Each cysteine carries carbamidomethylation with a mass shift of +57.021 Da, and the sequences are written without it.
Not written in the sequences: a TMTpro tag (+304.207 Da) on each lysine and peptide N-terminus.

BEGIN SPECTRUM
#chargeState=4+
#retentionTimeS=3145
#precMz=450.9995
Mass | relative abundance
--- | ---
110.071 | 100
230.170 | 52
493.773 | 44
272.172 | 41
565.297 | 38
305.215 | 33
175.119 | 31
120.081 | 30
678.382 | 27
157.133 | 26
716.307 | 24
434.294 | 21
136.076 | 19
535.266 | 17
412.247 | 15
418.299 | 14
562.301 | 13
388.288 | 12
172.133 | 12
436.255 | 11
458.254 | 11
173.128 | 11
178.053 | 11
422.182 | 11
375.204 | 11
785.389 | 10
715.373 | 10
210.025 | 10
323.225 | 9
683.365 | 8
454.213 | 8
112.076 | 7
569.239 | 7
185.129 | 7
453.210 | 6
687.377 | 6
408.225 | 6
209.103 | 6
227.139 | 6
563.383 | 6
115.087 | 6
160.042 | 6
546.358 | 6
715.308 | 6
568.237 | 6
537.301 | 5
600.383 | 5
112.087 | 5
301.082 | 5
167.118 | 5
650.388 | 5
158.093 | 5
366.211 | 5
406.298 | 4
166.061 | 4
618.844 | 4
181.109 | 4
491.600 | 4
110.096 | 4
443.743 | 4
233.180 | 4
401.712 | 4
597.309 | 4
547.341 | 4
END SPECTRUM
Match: MELHALSTGREPR
Estimated probability: 99%
Modifications: only the fixed ones
Formula: C70[13C]7H130N22[15N]2O23S
Error: +2.9 ppm
Share of listed intensity explained: 54%
Cleavages seen: 8 of 12
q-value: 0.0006
Source protein: Proteasome subunit beta type-10 (Psmb10, O35955)
Protein positions: 102-114
Order not fixed by the main ion series: S7-E11
Fragment ions:
* 110.071 = imm. H
* 112.087 = imm. R-NH3
* 157.133 = int AL-CO
* 158.093 = y1-NH3
* 175.119 = y1
* 181.109 = int HA-CO
* 185.129 = int AL
* 209.103 = int HA
* 272.172 = y2
* 305.215 = whole tag
* 375.204 = y10+++
* 401.712 = y7++
* 408.225 = b4++
* 436.255 = b1
* 443.743 = b5++
* 458.254 = y8++
* 493.773 = y9++
* 537.301 = a2
* 562.301 = y10++
* 565.297 = b2
* 597.309 = y5-NH3
* 618.844 = y11++
* 650.388 = a3
* 678.382 = b3
* 683.365 = y12++
* 785.389 = y7-NH3

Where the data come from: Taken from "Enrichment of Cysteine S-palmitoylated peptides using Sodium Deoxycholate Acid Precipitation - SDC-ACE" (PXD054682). Species listed for the study: Acyrthosiphon pisum and Mus musculus. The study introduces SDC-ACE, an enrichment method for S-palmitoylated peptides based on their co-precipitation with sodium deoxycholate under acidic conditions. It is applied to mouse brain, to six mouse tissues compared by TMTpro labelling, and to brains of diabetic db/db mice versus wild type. Sample conditions: material: tissue membrane protein fraction (pooled TMT mix of six tissues); tmt channels: kidney, heart, brain, liver, brown adipose tissue, white adipose tissue (2 replicates each), tissue mixture; extract: SDC-ACE enriched de-palmitoylated peptides; method: TMTpro labelling, high pH RP fractionation, Orbitrap Exploris 480, HCD; fraction: high pH fraction 04. Digestion of the proteins employed trypsin. Fragmentation was done with HCD.